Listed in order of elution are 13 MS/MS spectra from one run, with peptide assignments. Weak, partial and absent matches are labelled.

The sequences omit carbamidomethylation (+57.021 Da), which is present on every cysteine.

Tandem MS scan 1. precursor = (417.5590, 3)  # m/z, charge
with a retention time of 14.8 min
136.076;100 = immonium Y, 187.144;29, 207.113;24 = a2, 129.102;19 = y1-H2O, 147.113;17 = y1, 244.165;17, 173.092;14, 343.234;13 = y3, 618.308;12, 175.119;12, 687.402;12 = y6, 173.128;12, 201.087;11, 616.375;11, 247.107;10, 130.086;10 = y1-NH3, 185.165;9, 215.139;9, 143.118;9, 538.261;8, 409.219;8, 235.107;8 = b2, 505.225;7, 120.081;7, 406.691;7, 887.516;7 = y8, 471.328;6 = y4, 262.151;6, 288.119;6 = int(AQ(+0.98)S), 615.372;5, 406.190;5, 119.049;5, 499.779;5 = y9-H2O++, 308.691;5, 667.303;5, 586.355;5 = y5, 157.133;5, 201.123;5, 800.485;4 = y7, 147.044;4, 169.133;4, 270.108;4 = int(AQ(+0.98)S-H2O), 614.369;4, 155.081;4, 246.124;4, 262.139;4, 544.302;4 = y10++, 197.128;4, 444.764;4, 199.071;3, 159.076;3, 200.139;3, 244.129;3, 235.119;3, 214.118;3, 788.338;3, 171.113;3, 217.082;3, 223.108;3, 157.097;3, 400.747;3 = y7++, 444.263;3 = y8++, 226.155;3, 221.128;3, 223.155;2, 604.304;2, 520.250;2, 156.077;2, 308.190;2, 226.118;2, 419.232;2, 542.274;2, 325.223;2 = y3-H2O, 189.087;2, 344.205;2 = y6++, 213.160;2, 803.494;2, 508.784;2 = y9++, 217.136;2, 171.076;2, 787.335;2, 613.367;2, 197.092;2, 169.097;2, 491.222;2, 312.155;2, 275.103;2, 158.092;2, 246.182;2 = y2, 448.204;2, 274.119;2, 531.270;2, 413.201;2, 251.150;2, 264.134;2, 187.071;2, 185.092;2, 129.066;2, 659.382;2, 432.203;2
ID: YAQ(+0.98)SLTDKPVK - 99%
Calculated monoisotopic mass: 1249.6554 Da
From protein: 5-methyltetrahydropteroyltriglutamate--homocysteine methyltransferase (metE, P25665)
Precursor neutral mass: 1249.655 Da

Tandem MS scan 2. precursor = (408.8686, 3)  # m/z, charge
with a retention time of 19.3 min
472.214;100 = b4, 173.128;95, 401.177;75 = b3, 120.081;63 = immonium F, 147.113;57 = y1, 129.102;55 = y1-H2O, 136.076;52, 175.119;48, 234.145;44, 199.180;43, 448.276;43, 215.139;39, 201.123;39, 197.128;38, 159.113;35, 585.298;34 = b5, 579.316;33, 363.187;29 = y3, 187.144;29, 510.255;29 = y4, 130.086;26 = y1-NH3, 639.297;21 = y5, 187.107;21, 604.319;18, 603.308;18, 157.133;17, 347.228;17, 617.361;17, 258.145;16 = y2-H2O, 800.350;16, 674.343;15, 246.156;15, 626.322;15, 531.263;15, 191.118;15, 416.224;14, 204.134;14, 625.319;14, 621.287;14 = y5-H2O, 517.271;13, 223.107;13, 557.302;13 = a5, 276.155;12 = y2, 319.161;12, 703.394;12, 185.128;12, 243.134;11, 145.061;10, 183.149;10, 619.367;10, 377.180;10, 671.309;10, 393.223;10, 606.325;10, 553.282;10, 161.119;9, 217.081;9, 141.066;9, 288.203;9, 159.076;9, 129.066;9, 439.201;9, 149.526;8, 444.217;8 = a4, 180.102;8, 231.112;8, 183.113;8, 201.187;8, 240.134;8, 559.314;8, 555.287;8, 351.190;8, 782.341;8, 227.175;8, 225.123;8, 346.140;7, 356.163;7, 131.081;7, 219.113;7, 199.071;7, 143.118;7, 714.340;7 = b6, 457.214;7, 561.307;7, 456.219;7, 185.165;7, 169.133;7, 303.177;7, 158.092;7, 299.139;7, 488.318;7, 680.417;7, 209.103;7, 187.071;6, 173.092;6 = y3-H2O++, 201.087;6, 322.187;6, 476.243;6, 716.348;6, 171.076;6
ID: REDALEFSEK isolated at M+1 - 99%
Calculated monoisotopic mass: 1222.5830 Da
From protein: 2-dehydro-3-deoxy-D-gluconate 5-dehydrogenase (kduD, P37769)
Precursor neutral mass: 1223.584 Da (M+1 peak)

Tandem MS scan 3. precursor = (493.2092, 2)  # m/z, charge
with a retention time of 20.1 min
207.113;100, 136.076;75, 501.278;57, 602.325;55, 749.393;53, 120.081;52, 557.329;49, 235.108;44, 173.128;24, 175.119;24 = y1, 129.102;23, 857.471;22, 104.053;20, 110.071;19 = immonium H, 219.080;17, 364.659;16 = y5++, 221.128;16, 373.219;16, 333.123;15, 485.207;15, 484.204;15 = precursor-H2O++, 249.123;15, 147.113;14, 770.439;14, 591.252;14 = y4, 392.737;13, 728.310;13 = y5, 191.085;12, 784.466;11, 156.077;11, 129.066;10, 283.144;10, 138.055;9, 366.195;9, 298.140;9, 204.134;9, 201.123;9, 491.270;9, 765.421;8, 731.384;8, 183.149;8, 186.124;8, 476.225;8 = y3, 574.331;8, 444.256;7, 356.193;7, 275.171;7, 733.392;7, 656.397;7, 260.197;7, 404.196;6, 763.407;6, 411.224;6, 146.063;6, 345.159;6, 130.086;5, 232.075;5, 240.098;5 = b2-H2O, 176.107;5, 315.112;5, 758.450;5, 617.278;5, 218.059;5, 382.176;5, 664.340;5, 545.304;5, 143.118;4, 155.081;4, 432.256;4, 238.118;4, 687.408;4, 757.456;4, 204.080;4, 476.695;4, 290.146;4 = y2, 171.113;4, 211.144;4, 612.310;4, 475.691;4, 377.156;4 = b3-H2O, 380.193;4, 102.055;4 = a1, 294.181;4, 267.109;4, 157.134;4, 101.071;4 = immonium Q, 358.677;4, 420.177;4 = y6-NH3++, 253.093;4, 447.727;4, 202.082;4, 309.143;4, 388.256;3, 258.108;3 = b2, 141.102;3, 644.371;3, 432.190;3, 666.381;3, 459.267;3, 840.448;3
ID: EQHDWDR - 65%
Precursor neutral mass: 984.404 Da

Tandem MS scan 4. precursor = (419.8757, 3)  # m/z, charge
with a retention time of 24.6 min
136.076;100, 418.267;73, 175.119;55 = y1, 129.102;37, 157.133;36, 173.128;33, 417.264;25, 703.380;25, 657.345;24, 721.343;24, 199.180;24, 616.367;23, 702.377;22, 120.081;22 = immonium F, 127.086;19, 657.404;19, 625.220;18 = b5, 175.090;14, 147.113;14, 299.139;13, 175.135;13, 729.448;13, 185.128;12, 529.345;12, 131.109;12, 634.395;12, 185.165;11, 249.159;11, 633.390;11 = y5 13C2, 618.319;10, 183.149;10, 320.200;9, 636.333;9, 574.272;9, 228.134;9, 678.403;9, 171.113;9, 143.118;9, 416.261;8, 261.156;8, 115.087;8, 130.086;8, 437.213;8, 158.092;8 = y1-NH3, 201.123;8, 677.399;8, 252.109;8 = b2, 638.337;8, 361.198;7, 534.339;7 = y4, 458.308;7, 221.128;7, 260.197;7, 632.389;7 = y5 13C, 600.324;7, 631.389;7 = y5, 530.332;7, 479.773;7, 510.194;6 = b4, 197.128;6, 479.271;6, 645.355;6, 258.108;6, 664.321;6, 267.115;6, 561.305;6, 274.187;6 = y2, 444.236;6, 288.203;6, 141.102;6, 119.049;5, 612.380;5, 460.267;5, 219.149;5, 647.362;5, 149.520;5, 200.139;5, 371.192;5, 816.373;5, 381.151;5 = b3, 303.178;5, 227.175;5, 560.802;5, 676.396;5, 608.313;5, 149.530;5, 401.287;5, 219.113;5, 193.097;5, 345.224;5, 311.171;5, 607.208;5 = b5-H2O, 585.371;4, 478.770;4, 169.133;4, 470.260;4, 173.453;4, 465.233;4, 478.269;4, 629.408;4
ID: HNEEDPIFVR isolated at M+2 - 90%
Calculated monoisotopic mass: 1254.5993 Da
From protein: N-methyl-L-tryptophan oxidase (solA, P40874)
Precursor neutral mass: 1256.605 Da (M+2 peak)

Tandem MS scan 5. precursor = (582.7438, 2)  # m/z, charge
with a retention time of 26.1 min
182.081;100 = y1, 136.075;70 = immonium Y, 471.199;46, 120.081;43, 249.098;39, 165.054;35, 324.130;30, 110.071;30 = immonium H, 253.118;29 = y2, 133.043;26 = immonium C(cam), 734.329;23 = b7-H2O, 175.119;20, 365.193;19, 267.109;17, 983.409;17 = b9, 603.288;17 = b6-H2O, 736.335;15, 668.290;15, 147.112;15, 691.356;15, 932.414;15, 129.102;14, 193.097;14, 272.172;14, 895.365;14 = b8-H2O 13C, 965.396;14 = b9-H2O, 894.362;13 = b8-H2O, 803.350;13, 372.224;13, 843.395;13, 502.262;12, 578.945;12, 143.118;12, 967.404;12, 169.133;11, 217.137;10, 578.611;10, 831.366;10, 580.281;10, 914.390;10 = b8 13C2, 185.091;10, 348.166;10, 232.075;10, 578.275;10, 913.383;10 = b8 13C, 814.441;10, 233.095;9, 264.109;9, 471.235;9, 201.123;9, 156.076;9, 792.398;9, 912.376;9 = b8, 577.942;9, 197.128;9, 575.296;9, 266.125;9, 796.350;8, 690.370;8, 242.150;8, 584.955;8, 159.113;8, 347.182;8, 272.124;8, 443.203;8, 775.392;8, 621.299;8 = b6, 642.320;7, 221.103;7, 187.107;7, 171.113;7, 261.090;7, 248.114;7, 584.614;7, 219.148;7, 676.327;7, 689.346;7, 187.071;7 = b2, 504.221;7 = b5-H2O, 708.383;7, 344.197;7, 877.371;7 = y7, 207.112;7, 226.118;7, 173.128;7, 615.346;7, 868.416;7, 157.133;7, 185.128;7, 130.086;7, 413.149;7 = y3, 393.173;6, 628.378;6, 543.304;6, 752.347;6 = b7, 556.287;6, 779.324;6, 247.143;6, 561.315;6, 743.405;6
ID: EGTPHVMCAY - 99%
Calculated monoisotopic mass: 1163.4740 Da
From protein: Arginine--tRNA ligase (argS, Q8XCH2)
Precursor neutral mass: 1163.473 Da

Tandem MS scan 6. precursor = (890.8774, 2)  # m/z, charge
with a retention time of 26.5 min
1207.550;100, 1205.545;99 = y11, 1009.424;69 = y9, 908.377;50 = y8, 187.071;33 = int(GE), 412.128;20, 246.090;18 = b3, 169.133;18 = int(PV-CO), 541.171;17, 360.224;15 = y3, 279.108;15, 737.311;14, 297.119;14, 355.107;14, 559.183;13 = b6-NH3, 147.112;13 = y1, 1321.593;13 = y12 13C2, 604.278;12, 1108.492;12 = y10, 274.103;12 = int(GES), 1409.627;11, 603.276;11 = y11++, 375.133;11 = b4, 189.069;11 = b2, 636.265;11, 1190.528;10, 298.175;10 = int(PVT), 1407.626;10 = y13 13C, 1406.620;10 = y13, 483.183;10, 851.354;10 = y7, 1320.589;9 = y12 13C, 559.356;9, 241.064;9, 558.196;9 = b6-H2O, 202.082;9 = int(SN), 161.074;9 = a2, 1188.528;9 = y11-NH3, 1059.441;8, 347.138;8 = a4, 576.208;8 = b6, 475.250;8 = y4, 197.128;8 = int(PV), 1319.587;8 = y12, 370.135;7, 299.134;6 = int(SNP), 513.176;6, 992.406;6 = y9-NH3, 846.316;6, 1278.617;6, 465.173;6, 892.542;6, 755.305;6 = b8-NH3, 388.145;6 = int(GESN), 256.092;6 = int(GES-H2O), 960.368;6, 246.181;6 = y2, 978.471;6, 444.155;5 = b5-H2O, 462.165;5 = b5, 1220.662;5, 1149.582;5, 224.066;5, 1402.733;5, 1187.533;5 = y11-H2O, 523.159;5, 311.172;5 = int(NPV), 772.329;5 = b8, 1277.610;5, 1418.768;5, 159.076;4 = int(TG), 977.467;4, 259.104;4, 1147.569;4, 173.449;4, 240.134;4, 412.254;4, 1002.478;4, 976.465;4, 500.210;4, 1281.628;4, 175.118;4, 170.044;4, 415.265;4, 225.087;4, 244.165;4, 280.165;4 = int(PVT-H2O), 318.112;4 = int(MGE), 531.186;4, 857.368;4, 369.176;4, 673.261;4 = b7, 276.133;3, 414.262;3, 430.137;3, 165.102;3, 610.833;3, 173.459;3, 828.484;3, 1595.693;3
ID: GMGESNPVTGN(+0.98)TCDNVK - 20%; alternatively GMGESNPVTGNTCDN(+0.98)VK - 20%
Precursor neutral mass: 1779.740 Da

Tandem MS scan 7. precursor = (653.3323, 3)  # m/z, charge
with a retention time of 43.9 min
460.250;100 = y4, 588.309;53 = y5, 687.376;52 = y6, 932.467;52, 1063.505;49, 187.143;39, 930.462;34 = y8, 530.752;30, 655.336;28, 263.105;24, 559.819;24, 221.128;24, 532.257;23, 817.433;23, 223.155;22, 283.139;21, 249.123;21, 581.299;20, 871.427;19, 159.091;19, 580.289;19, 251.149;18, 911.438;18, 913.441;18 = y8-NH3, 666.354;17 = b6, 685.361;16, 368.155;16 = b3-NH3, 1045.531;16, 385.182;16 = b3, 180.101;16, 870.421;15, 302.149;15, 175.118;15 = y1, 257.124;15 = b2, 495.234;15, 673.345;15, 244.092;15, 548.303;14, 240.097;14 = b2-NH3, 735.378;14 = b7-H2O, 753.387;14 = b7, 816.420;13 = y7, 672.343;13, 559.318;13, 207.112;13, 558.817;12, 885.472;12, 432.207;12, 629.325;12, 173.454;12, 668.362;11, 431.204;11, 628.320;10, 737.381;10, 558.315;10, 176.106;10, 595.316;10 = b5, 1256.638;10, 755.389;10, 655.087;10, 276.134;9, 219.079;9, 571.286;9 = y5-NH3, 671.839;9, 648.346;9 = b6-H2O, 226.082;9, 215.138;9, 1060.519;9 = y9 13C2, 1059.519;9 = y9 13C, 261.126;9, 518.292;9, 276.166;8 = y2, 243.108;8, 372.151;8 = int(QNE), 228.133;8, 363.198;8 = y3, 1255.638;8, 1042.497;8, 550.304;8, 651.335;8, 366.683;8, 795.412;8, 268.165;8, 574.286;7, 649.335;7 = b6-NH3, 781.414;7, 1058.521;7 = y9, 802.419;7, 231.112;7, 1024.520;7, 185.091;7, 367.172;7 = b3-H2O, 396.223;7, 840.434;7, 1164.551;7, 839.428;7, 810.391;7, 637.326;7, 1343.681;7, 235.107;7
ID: QQQPLASFQNEVQPSTR - 90%
Calculated monoisotopic mass: 1956.9654 Da
From protein: Tryptophan biosynthesis protein TrpCF (trpC, Q8X7B7)
Precursor neutral mass: 1956.975 Da

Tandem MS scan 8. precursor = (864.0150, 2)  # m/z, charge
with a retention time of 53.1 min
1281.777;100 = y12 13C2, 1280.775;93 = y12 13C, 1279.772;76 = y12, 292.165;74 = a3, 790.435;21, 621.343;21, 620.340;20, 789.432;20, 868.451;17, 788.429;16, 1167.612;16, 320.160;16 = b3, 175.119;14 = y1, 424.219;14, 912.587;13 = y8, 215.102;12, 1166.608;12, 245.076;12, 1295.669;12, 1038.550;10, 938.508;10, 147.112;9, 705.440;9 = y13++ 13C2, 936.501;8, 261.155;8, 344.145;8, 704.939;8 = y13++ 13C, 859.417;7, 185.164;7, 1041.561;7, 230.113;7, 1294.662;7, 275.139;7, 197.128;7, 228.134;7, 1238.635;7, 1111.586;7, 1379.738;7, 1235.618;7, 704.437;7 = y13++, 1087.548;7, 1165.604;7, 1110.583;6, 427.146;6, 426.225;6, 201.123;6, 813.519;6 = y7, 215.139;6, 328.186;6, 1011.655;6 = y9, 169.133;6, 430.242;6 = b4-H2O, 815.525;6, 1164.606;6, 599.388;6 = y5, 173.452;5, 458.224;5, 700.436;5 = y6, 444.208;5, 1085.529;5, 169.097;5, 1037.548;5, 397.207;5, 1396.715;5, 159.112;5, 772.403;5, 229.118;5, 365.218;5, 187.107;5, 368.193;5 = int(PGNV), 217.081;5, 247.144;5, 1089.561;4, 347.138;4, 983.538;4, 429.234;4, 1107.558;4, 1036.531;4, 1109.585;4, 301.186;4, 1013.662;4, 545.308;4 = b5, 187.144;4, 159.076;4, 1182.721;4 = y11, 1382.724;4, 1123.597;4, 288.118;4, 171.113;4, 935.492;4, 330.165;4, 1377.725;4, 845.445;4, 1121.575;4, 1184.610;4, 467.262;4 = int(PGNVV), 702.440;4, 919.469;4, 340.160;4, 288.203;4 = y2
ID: GVYKPGNVVLTPTILR - 99%
Calculated monoisotopic mass: 1726.0141 Da
From protein: Fructose-bisphosphate aldolase class 2 (fbaA, P0AB72)
Precursor neutral mass: 1726.015 Da

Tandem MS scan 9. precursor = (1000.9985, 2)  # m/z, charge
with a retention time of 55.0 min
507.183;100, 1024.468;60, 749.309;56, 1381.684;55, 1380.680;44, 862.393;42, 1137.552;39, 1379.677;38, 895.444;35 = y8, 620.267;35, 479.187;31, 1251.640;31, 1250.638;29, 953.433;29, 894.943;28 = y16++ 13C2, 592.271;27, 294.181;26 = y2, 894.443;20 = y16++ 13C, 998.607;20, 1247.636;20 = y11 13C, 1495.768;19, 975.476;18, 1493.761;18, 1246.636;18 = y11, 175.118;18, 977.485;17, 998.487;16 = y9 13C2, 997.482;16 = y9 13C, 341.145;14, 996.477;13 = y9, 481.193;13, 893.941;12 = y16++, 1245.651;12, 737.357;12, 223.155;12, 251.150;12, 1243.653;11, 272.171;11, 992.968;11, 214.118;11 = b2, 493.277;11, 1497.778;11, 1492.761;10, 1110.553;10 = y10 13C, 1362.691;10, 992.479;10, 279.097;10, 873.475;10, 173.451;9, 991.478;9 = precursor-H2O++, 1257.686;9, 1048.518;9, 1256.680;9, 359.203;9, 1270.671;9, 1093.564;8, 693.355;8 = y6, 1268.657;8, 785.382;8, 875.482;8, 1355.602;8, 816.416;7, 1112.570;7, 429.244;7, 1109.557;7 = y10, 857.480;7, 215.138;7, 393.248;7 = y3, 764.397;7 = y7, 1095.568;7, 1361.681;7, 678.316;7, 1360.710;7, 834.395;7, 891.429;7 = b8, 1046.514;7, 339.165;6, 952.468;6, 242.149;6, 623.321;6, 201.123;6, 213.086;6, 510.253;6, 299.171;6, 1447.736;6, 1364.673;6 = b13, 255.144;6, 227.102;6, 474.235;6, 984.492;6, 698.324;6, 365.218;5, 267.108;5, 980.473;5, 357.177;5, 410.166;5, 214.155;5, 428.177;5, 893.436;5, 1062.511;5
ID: VNPENSIHLTMAGNEVFK isolated at M+1 - 90%
Calculated monoisotopic mass: 1998.9833 Da
From protein: Beta-ketoacyl-[acyl-carrier-protein] synthase III (fabH, P0A6R2)
Precursor neutral mass: 1999.982 Da (M+1 peak)

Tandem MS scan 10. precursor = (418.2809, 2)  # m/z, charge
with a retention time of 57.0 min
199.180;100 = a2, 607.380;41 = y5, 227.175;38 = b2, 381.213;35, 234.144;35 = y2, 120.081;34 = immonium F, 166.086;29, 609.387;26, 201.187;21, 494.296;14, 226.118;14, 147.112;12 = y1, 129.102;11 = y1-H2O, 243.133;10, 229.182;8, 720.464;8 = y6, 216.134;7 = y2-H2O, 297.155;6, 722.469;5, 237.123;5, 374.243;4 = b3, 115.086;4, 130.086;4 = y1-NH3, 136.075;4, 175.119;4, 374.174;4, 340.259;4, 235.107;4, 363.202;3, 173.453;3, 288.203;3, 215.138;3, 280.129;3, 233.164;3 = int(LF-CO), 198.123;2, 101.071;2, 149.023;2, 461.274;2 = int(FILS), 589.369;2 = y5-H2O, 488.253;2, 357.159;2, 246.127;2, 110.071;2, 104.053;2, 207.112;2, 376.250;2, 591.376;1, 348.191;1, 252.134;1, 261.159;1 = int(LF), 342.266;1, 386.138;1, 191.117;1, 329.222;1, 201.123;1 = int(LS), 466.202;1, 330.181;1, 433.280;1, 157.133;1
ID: LLFILSK isolated at M+2 - 50%; alternatively IIFLISK isolated at M+2 - 50%
Precursor neutral mass: 834.547 Da (M+2 peak)

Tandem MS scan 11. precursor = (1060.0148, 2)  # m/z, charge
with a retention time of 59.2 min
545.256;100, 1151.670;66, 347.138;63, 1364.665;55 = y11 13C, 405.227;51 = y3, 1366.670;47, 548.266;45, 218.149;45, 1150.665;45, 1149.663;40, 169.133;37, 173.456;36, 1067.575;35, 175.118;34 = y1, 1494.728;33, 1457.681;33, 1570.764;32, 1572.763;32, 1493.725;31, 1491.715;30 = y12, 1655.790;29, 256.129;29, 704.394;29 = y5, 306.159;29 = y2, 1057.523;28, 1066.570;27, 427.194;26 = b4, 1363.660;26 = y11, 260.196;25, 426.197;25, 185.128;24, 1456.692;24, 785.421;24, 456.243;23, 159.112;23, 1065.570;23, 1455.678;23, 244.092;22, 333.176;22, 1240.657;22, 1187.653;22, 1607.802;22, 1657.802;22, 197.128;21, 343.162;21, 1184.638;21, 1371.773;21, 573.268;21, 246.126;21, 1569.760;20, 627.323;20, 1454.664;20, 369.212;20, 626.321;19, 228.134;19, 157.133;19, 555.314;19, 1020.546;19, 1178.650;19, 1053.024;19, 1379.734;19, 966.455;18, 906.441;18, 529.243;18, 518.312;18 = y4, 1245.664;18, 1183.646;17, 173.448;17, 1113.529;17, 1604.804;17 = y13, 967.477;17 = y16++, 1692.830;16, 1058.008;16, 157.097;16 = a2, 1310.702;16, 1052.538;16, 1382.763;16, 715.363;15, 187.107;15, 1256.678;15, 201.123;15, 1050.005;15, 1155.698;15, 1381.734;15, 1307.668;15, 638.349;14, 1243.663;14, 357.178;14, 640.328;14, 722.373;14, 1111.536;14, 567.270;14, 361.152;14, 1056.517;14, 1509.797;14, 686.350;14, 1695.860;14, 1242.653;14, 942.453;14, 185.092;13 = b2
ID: SPQNSIQGCQSQVWIVMR isolated at M+1 - 90%
Calculated monoisotopic mass: 2117.0146 Da
From protein: Cysteine desulfuration protein SufE (sufE, Q7ADI5)
Precursor neutral mass: 2118.015 Da (M+1 peak)

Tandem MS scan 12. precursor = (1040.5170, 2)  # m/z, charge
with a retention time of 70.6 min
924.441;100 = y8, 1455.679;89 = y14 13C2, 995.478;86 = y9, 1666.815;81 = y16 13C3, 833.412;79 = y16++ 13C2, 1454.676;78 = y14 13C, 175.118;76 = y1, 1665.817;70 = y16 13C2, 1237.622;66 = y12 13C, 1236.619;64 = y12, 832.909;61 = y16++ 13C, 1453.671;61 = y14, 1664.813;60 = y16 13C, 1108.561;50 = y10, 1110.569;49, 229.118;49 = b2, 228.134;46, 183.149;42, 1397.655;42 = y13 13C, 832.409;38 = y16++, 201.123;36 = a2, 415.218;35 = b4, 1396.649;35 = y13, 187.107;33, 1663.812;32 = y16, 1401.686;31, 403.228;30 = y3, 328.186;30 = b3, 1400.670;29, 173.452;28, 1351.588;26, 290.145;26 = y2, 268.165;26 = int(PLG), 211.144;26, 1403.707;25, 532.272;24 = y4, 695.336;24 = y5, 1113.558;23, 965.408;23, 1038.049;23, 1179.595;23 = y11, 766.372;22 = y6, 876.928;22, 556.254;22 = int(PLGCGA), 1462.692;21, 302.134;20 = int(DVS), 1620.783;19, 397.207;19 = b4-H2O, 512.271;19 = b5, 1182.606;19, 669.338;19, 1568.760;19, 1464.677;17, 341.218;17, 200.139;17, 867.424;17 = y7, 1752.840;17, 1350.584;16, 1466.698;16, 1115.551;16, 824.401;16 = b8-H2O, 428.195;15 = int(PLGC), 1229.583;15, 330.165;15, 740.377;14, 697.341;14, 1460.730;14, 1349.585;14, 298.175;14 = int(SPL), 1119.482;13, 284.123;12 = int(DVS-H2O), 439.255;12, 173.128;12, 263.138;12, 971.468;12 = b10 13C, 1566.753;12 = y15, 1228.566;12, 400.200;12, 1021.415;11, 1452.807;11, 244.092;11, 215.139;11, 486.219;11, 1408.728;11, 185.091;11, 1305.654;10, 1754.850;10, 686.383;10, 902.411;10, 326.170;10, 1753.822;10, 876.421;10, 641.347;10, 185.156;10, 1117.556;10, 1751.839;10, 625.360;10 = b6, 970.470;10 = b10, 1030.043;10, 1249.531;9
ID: LDVSPLGCGALAGTAYEIDR isolated at M+2 - 99%
Calculated monoisotopic mass: 2077.0150 Da
From protein: Argininosuccinate lyase (argH, Q8X730)
Precursor neutral mass: 2079.019 Da (M+2 peak)

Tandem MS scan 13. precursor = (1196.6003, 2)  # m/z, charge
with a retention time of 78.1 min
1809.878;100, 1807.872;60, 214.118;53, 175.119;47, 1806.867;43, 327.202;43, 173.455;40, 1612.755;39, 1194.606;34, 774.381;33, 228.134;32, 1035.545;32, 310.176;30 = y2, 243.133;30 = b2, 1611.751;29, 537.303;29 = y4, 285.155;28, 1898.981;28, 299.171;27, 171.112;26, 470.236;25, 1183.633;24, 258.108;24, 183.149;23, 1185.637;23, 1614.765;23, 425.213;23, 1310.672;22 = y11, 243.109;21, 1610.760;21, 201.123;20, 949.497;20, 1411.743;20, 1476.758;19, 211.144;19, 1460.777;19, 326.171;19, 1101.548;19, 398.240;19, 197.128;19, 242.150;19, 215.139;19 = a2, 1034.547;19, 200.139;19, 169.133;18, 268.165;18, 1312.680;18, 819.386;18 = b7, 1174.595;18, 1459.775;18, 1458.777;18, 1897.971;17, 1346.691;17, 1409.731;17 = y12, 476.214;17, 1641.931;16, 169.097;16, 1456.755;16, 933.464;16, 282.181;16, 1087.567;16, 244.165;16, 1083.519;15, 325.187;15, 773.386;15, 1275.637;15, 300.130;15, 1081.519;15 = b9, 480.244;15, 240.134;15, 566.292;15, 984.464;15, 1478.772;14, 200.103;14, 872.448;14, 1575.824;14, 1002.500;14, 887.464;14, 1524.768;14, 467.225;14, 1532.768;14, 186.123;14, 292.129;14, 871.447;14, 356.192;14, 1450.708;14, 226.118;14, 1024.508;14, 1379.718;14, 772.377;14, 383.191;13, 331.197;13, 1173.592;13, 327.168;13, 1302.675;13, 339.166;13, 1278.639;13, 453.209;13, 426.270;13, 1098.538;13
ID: LEADKDFYVCSLSNLVNIYK isolated at M+1 - 55%
Precursor neutral mass: 2391.186 Da (M+1 peak)

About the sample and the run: Biological source: Escherichia coli. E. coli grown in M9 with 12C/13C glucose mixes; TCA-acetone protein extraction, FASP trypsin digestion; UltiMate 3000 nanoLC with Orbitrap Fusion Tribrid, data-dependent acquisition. Sample details: material: cells; medium: M9 minimal medium with glucose; extract: TCA-acetone protein extract, FASP tryptic digest; treatment: 13C-glucose labelling; dose: 5% 13C atom abundance. The digesting enzyme was trypsin. Mass spectrometer Orbitrap Fusion, fragmentation HCD.